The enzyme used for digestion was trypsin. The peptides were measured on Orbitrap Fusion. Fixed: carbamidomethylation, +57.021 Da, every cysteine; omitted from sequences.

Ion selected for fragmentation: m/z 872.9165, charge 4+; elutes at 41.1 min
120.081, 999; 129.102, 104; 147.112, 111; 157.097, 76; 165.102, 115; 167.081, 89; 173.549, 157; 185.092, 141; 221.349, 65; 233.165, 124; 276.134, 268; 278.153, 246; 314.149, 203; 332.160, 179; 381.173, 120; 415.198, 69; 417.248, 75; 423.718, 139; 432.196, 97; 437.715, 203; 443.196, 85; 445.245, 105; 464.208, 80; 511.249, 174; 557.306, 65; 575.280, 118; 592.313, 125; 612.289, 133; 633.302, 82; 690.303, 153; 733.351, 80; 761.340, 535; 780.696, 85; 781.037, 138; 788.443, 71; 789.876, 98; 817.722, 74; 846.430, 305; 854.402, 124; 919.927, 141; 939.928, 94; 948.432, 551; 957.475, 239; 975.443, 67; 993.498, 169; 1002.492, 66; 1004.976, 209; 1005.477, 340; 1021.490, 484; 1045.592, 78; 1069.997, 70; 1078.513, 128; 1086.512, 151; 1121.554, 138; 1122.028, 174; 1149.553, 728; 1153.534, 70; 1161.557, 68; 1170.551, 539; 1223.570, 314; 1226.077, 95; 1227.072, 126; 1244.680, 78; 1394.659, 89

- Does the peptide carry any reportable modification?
  Negative.

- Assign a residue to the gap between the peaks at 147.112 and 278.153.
  The distance between the peaks is 131.041, which fits the residue mass of methionine (M), 131.040.

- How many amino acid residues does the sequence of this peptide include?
  Its length is 30 residues.

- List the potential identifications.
  FRCPEALFQPSFLGMEANGIHETTYNSIMK (high, 99%)

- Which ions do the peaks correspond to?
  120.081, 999 immonium F; 129.102, 104 y1-18; 147.112, 111 y1; 157.097, 76 int(PS-28); 165.102, 115 ?; 167.081, 89 int(PS-18); 173.549, 157 ?; 185.092, 141 int(PS); 221.349, 65 ?; 233.165, 124 ?; 276.134, 268 int(FQ); 278.153, 246 y2; 314.149, 203 int(PSF-18); 332.160, 179 int(PSF); 381.173, 120 b6^2+; 415.198, 69 ?; 417.248, 75 ?; 423.718, 139 ?; 432.196, 97 ?; 437.715, 203 b7^2+; 443.196, 85 ?; 445.245, 105 int(PSFL); 464.208, 80 b3; 511.249, 174 b8^2+; 557.306, 65 ?; 575.280, 118 b9^2+; 592.313, 125 y5; 612.289, 133 y10^2+; 633.302, 82 int(PSFLGM); 690.303, 153 b5; 733.351, 80 ?; 761.340, 535 b6; 780.696, 85 y21^3+; 781.037, 138 y21^3+ isotope; 788.443, 71 ?; 789.876, 98 y14^2+; 817.722, 74 ?; 846.430, 305 ?; 854.402, 124 y15^2+; 919.927, 141 y16^2+; 939.928, 94 y17-17^2+; 948.432, 551 y17^2+; 957.475, 239 y8; 975.443, 67 ?; 993.498, 169 a8; 1002.492, 66 ?; 1004.976, 209 y18^2+; 1005.477, 340 y18^2+ isotope; 1021.490, 484 b8; 1045.592, 78 ?; 1069.997, 70 y19-17^2+; 1078.513, 128 y19^2+; 1086.512, 151 y9; 1121.554, 138 a9; 1122.028, 174 y20^2+; 1149.553, 728 b9; 1153.534, 70 ?; 1161.557, 68 y21-18^2+; 1170.551, 539 y21^2+; 1223.570, 314 y10; 1226.077, 95 y22-17^2+; 1227.072, 126 ?; 1244.680, 78 ?; 1394.659, 89 ?

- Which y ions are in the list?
  y1, y2, y5, y8, y9, y10, y14, y15, y16, y17, y18, y19, y20 and y21.

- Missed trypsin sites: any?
  1 in total, after R2.

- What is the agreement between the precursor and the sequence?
  Error +0.2 ppm vs. calculated m/z 872.9164.